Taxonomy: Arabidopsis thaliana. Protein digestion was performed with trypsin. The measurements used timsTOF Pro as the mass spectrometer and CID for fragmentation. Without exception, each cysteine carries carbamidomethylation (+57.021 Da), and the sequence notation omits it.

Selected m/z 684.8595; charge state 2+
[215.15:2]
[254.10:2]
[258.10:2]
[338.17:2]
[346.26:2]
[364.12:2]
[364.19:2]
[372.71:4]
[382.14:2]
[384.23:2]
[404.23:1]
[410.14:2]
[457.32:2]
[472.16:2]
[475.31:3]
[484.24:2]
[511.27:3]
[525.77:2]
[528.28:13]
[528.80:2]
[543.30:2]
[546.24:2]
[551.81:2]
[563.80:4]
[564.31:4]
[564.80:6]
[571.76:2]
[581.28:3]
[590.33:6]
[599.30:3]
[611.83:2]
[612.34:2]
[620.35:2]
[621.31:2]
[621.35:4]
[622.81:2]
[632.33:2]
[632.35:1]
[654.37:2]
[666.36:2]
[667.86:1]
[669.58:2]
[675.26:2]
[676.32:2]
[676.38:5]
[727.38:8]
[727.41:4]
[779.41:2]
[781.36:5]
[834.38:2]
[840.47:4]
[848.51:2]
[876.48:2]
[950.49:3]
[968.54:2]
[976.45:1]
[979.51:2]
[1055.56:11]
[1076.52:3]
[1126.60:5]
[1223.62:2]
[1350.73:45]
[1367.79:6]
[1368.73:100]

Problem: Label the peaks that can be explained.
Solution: y6 (727.38); y6^2 (364.19); y7 +I (840.47); y9 +SQ (1055.56); y10 +A (1126.60); y10^2 (563.80); y11^2 +L (620.35); b7 (779.41); y11-NH3^2 (611.83); precursor (1368.73)

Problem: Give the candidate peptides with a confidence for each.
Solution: ELASQIHDEAKK
Match confidence: near certain
Other possibilities: none in contention

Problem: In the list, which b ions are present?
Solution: b7.

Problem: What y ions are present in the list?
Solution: y6, y7, y9, y10 and y11.

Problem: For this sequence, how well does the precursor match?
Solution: The m/z should be 684.8595 in theory, so the error is 0.0 ppm.

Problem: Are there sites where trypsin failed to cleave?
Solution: 1, C-terminal to K11.